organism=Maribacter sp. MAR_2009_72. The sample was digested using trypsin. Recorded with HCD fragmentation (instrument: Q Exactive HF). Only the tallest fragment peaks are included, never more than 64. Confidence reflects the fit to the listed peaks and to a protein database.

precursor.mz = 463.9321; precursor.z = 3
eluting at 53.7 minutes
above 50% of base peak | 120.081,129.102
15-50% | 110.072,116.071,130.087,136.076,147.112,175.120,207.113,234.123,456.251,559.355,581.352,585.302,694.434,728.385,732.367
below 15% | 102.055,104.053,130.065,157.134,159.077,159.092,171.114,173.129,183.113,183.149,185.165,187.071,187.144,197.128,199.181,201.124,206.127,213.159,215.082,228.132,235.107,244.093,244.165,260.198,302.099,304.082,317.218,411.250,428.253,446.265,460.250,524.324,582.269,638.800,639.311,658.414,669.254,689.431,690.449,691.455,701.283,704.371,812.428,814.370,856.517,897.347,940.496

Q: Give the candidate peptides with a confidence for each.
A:
- RALDEFVIEGIK, 0.90

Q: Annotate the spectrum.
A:
  102.06 immonium E
  120.08 immonium F
  129.10 y1-18
  130.09 y1-17
  147.11 y1
  260.20 y2
  317.22 y3
  428.25 y4-18
  446.27 y4
  456.25 b4
  559.36 y5
  585.30 b5
  658.41 y6
  704.37 a6
  732.37 b6

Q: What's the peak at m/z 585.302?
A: Identity of m/z 585.302: b5 - the first 5 residues (RALDE), charge 1+.

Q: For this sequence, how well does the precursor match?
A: The error is +5.8 ppm, given a calculated m/z of 463.9294.

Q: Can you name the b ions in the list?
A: b4, b5 and b6.

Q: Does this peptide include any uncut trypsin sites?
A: The number of missed sites is 1: after R1.